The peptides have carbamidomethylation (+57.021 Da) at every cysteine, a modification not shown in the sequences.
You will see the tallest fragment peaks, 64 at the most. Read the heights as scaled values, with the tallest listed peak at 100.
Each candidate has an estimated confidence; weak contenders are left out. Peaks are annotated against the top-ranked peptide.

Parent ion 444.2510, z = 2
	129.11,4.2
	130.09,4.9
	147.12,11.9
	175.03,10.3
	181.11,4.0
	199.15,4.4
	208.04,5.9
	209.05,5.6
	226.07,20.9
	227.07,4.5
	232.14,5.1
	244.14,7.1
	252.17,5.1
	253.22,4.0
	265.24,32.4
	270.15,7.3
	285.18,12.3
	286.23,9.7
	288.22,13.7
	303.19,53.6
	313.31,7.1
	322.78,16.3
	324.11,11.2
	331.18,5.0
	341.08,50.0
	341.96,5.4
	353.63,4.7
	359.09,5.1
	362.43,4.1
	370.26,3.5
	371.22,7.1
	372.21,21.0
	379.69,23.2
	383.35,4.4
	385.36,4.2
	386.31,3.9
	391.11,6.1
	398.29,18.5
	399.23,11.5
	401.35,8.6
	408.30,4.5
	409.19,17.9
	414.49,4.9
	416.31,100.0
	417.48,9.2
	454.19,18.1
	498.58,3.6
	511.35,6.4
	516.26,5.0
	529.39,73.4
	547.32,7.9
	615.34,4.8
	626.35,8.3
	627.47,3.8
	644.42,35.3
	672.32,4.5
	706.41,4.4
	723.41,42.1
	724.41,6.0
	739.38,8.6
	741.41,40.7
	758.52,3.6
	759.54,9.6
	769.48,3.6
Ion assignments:
- 147.12: y1
- 303.19: y2
- 416.31: y3
- 529.39: y4
- 265.24: y4++
- 644.42: y5
- 322.78: y5++
- 758.52: y6
- 379.69: y6++
- 244.14: b2
- 359.09: b3
- 741.41: b6
- 129.11: y1-H2O
- 130.09: y1-NH3
- 285.18: y2-H2O
- 398.29: y3-H2O
- 511.35: y4-H2O
- 626.35: y5-H2O
- 226.07: b2-H2O
- 341.08: b3-H2O
- 454.19: b4-H2O
- 723.41: b6-H2O
- 331.18: a3
- 417.48: y3 isotope
Peptide: ENDLLRK
Probability correct: 99%
Error: +0.2 ppm; Measured neutral mass: 886.487 Da; Residues the ladder does not order: none

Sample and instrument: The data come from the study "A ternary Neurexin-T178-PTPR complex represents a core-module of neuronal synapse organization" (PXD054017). Species listed for the study: Mus musculus and Rattus norvegicus. Recorded for this sample: material: brain membrane fraction; treatment: affinity purification with anti-NRX1A; method: Orbitrap Elite, CID top10. Protein digestion was performed with trypsin. Fragment tolerance: 0.5 m/z.